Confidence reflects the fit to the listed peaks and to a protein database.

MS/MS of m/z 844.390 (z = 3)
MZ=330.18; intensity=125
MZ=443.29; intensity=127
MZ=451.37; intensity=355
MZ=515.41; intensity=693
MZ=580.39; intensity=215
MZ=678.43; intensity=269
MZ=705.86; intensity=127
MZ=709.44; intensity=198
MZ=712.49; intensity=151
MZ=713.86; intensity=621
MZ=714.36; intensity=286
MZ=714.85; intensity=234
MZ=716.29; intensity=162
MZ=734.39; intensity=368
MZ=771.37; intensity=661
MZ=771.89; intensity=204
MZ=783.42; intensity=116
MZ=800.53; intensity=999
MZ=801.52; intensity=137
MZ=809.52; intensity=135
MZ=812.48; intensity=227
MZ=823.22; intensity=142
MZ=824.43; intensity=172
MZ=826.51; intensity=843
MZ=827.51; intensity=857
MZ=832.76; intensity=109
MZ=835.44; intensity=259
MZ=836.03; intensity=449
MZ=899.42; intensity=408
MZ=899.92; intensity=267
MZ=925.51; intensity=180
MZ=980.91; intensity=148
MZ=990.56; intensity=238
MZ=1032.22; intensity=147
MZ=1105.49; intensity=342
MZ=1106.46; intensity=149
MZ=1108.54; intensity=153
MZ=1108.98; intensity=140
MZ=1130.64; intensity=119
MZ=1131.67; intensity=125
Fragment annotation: y1 +K(tmtpro) at 451.37, y2 +E at 580.39, y3 +E at 709.44, y4 +D at 824.43, y5 +T at 925.51, y9(2+) at 713.86, y10(2+) +D at 771.37, y11(2+) +Q at 835.44, y12(2+) +Q at 899.42, y13(2+) +Y at 980.91, y16(2+) +PGT at 1108.54, b7 at 734.39, b9 +QQ at 990.56, b10 +D at 1105.49, b7-H2O at 716.29, b10 isotope at 1106.46
Hits:
1. VESPGTYQQDPWAM(ox)TDEEK(tmtpro), probability 98%
Formula: C103[13C]7H164N24[15N]2O40S
Theoretical neutral mass: 2530.1494 Da
Explained intensity: 40%
Species: Homo sapiens
Observed mass: 2530.148 Da
Order not shown by the fragments: V1-S3, P4-T6, P11-M14

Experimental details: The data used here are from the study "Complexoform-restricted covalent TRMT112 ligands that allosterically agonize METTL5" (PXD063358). The specimen is from Homo sapiens. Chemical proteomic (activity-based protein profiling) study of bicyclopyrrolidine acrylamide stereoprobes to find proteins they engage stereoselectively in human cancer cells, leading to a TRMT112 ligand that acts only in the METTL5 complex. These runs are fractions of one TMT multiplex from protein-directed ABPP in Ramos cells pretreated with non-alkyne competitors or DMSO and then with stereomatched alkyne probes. Experimental condition: strain: Ramos; material: cells; extract: streptavidin enrichment of probe-labelled proteins (protein-directed ABPP); method: TMT multiplex, MS3, Orbitrap; multiplexed conditions: DMSO or competitors FWG-1A, FWG-1B, FWG-2A, FWG-2B (50 µM, 3 h) followed by alkyne probes FWG-3A, FWG-3B, FWG-4A, FWG-4B (10 µM, 1 h); fraction: 03. The proteins underwent trypsin digestion. The fragmentation method was CID. The fragment scans are low resolution (about ±0.5 m/z).